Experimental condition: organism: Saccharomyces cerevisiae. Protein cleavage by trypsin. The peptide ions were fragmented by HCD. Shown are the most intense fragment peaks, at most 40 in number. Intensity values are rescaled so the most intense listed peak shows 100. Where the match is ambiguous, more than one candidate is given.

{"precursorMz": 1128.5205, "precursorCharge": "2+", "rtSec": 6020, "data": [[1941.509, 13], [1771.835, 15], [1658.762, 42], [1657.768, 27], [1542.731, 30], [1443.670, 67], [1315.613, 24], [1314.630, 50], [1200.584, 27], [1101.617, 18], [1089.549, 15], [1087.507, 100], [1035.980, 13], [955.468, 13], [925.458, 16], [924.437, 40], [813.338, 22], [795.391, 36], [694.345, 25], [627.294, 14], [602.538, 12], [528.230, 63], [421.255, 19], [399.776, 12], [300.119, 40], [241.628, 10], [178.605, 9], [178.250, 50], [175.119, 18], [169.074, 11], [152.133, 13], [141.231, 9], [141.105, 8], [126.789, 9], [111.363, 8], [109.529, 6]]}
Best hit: ADPSDLDVENIYETSGEFVR
Match probability: 99%
Runners-up: none in contention
Mods: none
Theoretical neutral mass: 2255.0230 Da
Matched intensity: 66%
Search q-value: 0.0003
Neutral mass: 2255.026 Da
Identified fragments: 175.119 is y1 | 300.119 is int DPS | 421.255 is y3 | 528.230 is int PSDLD | 627.294 is int PSDLDV | 694.345 is y6 | 795.391 is y7 | 924.437 is y8 | 1087.507 is y9 | 1200.584 is y10 | 1314.630 is y11 | 1443.670 is y12 | 1542.731 is y13 | 1657.768 is y14 | 1658.762 is y14 iso1